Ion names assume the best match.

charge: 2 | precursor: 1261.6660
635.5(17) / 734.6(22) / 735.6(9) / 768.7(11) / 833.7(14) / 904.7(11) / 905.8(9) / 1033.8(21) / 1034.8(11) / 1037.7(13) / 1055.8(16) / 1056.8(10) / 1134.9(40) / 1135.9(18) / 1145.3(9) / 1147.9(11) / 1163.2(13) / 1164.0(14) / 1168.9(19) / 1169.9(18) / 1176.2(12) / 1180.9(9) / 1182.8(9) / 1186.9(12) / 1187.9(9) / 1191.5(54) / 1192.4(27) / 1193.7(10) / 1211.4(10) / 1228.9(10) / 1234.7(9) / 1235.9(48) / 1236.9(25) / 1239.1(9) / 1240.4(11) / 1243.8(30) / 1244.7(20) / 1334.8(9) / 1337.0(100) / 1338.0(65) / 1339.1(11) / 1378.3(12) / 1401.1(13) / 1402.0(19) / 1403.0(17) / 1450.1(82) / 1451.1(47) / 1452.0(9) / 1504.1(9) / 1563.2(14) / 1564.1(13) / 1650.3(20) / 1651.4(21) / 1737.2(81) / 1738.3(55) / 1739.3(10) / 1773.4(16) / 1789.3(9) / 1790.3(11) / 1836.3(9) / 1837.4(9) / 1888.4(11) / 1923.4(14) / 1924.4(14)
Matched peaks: y12 = 1337.0, y13 = 1450.1, y16 = 1737.2, y12 iso1 = 1338.0, y16 iso1 = 1738.3, y11 = 1235.9, y13 iso1 = 1451.1, y10 = 1134.9, y11 iso1 = 1236.9, y6 = 734.6, y15 iso1 = 1651.4, y9 = 1033.8, y15 = 1650.3, b13-18 = 1168.9, y10 iso1 = 1135.9, y5 = 635.5, b12-18 = 1055.8, y18 iso1 = 1924.4, y18 = 1923.4, y14 = 1563.2, y7 = 833.7, y14 iso1 = 1564.1, b13 = 1186.9, b9-18 = 768.7, y8 = 904.7, y9 iso1 = 1034.8, y24^2+ = 1211.4, b12-18 iso1 = 1056.8, y6 iso1 = 735.6, b13 iso1 = 1187.9, y17 iso1 = 1837.4, y17 = 1836.3
Proposed sequence: TALGDAASVSSLLTTTEAVVYDLPK
Match probability: 99%
Modified residues: none
Theoretical neutral mass: 2521.3163 Da
Explained intensity: 66%
Bonds covered: 15 of 24
Precursor neutral mass: 2521.317 Da
Residues the ladder does not order: A2-A7, Y21-K25

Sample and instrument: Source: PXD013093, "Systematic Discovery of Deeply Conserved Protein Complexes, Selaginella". The sample was taken from Selaginella moellendorffii. Conditions of this sample: run type: fraction series; material: green tissue; extract: native protein extract, size exclusion chromatography; fraction: SEC fraction 20. Proteins were proteolysed with trypsin. Data acquired on Orbitrap Fusion Lumos. Fragment masses are of low resolution, good to about 0.5 m/z.